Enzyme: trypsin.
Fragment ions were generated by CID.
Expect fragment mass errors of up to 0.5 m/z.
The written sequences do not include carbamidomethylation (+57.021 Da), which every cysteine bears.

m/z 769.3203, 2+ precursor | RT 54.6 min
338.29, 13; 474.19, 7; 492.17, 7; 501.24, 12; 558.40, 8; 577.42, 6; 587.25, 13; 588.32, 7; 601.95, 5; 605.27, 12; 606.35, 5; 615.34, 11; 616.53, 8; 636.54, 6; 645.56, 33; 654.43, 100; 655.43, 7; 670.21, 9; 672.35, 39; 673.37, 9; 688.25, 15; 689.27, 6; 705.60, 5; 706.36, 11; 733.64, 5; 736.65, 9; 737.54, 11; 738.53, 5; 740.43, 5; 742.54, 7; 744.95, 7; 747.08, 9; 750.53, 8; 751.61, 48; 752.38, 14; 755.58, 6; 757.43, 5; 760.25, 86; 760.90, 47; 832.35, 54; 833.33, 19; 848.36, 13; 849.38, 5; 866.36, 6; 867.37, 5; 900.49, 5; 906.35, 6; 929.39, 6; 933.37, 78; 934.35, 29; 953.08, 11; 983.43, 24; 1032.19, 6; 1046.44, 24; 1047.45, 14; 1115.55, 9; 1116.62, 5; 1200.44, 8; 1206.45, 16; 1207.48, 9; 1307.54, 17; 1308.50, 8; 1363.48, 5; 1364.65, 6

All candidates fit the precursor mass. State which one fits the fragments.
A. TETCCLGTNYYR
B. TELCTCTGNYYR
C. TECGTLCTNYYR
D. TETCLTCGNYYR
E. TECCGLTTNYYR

The peptide is TETCLTCGNYYR (D). Per candidate, the matched b and y ions number 10 for A, 11 for B, 7 for C, 16 for D and 7 for E.

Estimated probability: 0.99
Labelled peaks: 338.29 = y(2)+, 501.24 = y(3)+, 615.34 = y(4)+, 672.35 = y(5)+, 832.35 = y(6)+, 933.37 = y(7)+, 1046.44 = y(8)+, 1206.45 = y(9)+, 1307.54 = y(10)+, 654.43 = y(10)++, 492.17 = b(4)+, 605.27 = b(5)+, 706.36 = b(6)+, 866.36 = b(7)+, 1200.44 = b(10)+, 1363.48 = b(11)+, 474.19 = b(4)-H2O+, 587.25 = b(5)-H2O+, 688.25 = b(6)-H2O+, 848.36 = b(7)-H2O+, 906.35 = b(8)-NH3+, 577.42 = a(5)+, 760.25 = parent-H2O++, 606.35 = b(5)+ 13C, 673.37 = y(5)+ 13C, 689.27 = b(6)-H2O+ 13C, 833.33 = y(6)+ 13C, 849.38 = b(7)-H2O+ 13C, 934.35 = y(7)+ 13C, 1047.45 = y(8)+ 13C, 1207.48 = y(9)+ 13C, 1308.50 = y(10)+ 13C